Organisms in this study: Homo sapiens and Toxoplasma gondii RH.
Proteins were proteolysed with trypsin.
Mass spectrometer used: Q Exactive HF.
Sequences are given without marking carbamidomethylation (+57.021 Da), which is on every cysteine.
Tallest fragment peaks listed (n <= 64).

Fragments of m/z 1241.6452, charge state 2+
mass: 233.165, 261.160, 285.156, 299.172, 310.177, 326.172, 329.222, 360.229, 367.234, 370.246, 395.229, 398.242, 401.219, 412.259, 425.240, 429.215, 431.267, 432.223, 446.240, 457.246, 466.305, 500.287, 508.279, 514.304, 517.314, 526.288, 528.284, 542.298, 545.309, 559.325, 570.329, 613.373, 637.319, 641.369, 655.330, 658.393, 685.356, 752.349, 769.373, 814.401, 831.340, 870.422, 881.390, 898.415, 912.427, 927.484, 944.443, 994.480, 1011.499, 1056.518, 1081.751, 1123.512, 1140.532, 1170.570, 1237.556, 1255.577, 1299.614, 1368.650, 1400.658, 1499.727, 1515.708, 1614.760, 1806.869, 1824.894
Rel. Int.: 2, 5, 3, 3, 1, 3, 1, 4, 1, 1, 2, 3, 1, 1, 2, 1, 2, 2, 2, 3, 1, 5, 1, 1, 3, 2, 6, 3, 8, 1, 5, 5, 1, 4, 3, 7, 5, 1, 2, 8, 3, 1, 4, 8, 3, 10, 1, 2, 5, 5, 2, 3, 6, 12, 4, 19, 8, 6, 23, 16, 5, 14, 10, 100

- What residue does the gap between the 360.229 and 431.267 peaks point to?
  A residue mass of 71.037, that of alanine (A), matches the observed gap of 71.038.

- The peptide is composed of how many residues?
  21 amino acid residues.

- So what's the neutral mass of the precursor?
  2481.276 Da, found by subtracting 1.00728 from the m/z and multiplying the difference by 2.

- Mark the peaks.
  233.165 (a2), 261.160 (b2), 285.156 (internal-VAN), 299.172 (internal-ANL), 310.177 (y2), 326.172 (internal-PLD), 360.229 (b3), 398.242 (internal-VANL), 425.240 (internal-PLDV), 431.267 (b4), 432.223 (internal-FVAN), 457.246 (y3), 517.314 (a5), 526.288 (internal-PLDVT), 528.284 (b5-NH3), 545.309 (b5), 570.329 (y4), 641.369 (b6-NH3), 655.330 (internal-PLDVTE), 658.393 (b6), 685.356 (y5), 814.401 (y6), 927.484 (y7), 1056.518 (y8), 1170.570 (y9), 1299.614 (y10), 1400.658 (y11), 1499.727 (y12), 1614.760 (y13), 1806.869 (y15-H2O), 1824.894 (y15)

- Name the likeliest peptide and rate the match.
  1. IFVANLPLDVTENELEDLFYK	near certain

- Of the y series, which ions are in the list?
  y2, y3, y4, y5, y6, y7, y8, y9, y10, y11, y12, y13 and y15.

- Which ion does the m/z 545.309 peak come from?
  The peak at m/z 545.309 belongs to b5, i.e. the first 5 residues (IFVAN), charge 1+.